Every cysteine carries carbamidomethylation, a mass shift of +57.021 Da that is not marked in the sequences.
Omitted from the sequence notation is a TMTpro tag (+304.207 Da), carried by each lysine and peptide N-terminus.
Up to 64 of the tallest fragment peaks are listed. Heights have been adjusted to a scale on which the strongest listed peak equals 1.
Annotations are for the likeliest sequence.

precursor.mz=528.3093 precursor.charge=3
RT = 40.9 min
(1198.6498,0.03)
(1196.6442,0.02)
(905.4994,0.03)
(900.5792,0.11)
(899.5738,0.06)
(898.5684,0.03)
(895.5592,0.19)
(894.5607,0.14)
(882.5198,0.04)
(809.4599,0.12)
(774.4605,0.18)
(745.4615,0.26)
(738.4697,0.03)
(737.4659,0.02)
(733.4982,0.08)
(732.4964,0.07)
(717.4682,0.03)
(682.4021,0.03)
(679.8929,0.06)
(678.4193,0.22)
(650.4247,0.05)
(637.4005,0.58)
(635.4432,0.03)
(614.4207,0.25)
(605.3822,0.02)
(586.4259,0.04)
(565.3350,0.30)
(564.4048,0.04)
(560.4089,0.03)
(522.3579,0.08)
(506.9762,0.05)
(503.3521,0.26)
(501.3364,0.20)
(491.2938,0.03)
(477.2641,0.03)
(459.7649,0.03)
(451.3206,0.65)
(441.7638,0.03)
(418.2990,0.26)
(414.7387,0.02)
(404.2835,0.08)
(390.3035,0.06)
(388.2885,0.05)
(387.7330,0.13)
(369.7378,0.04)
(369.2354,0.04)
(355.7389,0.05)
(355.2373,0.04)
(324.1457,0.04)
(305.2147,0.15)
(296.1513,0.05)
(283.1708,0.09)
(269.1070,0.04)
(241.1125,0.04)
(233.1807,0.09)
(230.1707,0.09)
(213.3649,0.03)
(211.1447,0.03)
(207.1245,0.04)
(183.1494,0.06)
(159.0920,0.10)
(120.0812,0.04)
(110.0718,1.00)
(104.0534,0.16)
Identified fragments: imm M (104.0534), imm H (110.0718), imm W (159.0920), internal-MH-CO (241.1125), internal-MH (269.1070), internal-HW-CO (296.1513), cleaved tag (305.2147), internal-HW (324.1457), y(3)^2 (387.7330), a(1) (390.3035), b(1) (418.2990), y(1) (451.3206), b(2)-CH4SO (501.3364), precursor-CH4SO^3 (506.9762), b(2) (565.3350), b(3)-CH4SO (614.4207), y(2) (637.4005), a(3) (650.4247), b(3) (678.4193), b(4)-CH4SO (745.4615), y(3) (774.4605), b(4) (809.4599), b(5)-CH4SO (882.5198), y(4) (905.4994)
ID: LM(+15.99)IMHWK
Reliability: very strong
Other possibilities: none
Mods: oxidation on M2
Backbone bonds with an ion: 6 of 6
Protein's organism: Homo sapiens
Measured neutral mass: 1581.906 Da
Residues whose order the peaks leave open: none

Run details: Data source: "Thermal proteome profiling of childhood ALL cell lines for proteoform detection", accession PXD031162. The biological source of the sample is Homo sapiens. Experimental condition: material: cells; health: childhood B cell precursor acute lymphoblastic leukemia; extract: soluble protein after heat treatment; fraction: 57. Digestion of the proteins employed trypsin. Fragmentation: HCD; instrument: Q Exactive HF.